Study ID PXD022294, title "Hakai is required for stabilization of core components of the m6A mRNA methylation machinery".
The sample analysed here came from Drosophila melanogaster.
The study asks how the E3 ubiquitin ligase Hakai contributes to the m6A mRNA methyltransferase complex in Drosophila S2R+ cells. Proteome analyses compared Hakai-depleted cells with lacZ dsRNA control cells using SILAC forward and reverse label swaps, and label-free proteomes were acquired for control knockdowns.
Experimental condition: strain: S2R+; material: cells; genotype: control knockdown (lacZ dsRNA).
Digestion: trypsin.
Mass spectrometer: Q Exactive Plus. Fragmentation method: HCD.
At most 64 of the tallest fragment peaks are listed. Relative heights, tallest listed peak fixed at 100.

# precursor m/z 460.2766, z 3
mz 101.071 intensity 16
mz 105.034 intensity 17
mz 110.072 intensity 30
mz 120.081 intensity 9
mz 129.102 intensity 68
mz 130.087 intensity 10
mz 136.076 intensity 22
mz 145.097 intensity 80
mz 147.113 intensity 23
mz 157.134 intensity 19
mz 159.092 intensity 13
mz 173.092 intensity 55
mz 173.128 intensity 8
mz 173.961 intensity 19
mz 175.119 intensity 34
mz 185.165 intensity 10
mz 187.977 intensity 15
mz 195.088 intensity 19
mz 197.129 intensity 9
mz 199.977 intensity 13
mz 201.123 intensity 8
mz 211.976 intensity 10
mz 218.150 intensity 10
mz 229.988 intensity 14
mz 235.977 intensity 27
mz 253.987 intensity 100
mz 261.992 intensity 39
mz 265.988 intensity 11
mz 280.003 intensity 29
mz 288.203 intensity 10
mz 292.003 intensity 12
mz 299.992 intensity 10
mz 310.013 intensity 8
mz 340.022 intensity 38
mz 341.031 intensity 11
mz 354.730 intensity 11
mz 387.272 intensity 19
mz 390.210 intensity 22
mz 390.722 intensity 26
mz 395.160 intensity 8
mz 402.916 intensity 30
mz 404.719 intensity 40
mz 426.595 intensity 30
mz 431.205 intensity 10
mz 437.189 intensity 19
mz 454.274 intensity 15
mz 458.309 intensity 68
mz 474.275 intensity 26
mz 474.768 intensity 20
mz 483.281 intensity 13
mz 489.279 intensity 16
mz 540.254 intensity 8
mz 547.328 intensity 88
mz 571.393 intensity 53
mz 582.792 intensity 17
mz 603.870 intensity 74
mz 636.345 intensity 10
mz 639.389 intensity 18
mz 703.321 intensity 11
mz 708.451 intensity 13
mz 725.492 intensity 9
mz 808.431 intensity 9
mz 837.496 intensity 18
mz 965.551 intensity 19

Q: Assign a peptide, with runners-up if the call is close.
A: TAIKQEHLAVLR
Reliability: high
Other possibilities: -

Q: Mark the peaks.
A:
mz,ion
101.071,immonium Q
110.072,immonium H
145.097,a2
173.092,b2
175.119,y1
288.203,y2
354.730,y6^2
387.272,y3
402.916,y10^3
404.719,b7^2
426.595,y11^3
454.274,p-H2O^3
458.309,y4
474.275,y8-H2O^2
474.768,y8-NH3^2
483.281,y8^2
547.328,y9^2
571.393,y5
603.870,y10^2
639.389,y11^2
708.451,y6
808.431,b7
837.496,y7
965.551,y8